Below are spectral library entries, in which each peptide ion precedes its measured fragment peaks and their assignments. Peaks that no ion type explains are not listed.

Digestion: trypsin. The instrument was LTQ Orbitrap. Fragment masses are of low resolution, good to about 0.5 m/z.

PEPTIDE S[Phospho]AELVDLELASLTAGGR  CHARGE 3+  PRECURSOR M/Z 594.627
289.26/0.58 y3
360.15/0.81 y4
383.25/0.36 b4-H3PO4
461.19/0.77 y5
476.51/0.27 b9-H3PO4++
481.16/0.70 b4
580.15/0.63 b5
651.40/0.34 y13++
652.32/0.61 b12-H2O++
661.47/0.63 b12++ or y7
707.95/0.41 y14++
711.81/0.33 b13++
727.02/0.26 b15-H3PO4++
738.49/0.89 b14-H2O++
747.31/1.00 b14++
772.50/0.52 y15++
775.88/0.54 b15++
Conf.: high

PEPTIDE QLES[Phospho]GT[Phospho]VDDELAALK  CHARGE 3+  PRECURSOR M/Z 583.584
260.25/0.16 y2
331.28/0.18 y3
380.20/0.15 y7++
389.25/0.17 b7-H3PO4++
402.36/0.57 y4
437.71/0.43 y8++
438.39/0.15 b7++
446.74/0.27 b8-H3PO4++
515.42/0.45 y5
608.67/0.18 b10-H2O++
674.34/0.22 b11++
678.42/0.46 b6-H3PO4
745.44/1.00 b13++
759.56/0.65 y7
793.03/0.26 b14-H2O++
874.48/0.47 y8
990.38/0.18 b8
Conf.: high